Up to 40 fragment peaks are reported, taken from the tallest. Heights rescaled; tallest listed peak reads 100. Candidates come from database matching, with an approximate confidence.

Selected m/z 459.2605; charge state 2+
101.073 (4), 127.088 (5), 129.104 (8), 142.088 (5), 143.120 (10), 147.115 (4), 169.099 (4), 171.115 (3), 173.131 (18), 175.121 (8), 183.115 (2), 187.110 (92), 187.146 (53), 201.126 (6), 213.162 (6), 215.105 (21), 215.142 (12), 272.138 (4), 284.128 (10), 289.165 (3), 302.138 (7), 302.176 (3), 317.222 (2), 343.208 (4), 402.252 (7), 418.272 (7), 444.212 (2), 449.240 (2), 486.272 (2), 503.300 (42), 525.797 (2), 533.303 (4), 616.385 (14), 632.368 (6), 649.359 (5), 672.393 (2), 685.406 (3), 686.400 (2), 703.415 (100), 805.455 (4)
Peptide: DVSITINR
Chance of being right: 0.50
Other candidates: DVSLTINR 0.50
Neutral mass: 916.506 Da
Annotation, taking the likeliest candidate:
  703.415 y6
  187.110 a2
  187.146 int(IT-CO)
  503.300 y4
  215.105 b2
  173.131 int(SI-CO)
  616.385 y5
  215.142 int(IT)
  284.128 b3-H2O
  175.121 y1
  402.252 y3
  302.138 b3
  201.126 int(SI)
  272.138 y2-NH3
  343.208 y6-H2O++
  685.406 y6-H2O
  289.165 y2
  302.176 int(SIT)
  183.115 int(SI-H2O)
  486.272 y4-NH3

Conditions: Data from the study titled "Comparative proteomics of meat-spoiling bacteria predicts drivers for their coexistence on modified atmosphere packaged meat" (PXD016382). Sample details: material: bacterial cells; medium: meat simulation medium; time: exponential growth phase. The proteins underwent trypsin digestion. Instrument and fragmentation method: Q Exactive HF-X, HCD.